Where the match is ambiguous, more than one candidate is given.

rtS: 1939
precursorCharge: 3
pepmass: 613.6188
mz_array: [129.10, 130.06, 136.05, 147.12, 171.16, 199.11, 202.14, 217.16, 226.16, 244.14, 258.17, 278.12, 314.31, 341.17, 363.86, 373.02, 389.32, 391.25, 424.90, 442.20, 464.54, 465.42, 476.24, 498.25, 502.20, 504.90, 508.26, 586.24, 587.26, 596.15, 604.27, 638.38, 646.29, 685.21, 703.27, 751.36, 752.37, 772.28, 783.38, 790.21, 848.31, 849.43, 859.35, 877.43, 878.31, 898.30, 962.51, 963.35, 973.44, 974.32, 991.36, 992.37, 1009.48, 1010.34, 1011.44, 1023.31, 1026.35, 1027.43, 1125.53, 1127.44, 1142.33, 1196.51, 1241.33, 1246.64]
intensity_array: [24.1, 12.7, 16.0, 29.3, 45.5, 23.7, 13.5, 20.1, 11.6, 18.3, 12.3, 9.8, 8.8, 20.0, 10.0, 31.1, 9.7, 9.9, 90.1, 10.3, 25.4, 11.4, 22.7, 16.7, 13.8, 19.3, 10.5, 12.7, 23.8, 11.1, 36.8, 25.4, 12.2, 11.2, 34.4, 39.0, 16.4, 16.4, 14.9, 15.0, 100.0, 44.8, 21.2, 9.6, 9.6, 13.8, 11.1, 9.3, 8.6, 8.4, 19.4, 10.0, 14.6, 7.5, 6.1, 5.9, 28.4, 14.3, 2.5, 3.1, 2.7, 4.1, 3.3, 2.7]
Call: KDEESGGSSNPFQSLEK
Confidence in the match: 0.99
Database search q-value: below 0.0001
Measured neutral mass: 1837.835 Da
Peak assignments: 129.10 y1-H2O | 147.12 y1 | 226.16 b2-H2O | 244.14 b2 | 373.02 b3 | 389.32 y3 | 424.90 y7 2+ | 476.24 y4 | 502.20 b4 | 586.24 y5-H2O | 587.26 y5-NH3 | 604.27 y5 | 646.29 b6 | 685.21 b7-H2O | 703.27 b7 | 751.36 y6 | 752.37 y6 isotope | 772.28 b8-H2O | 790.21 b8 | 848.31 y7 | 849.43 y7 isotope | 859.35 b9-H2O | 877.43 b9 | 962.51 y8 | 991.36 b10 | 992.37 b10 isotope

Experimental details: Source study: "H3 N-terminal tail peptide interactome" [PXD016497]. The sample was sourced from Xenopus laevis. Sample conditions: material: egg extract; extract: biotinylated H3.3 N-terminal tail peptide pull-down, streptavidin beads. Enzymatic digestion was performed using trypsin. Fragmentation by HCD; spectra measured on Orbitrap Fusion. Expect fragment mass errors of up to 0.5 m/z.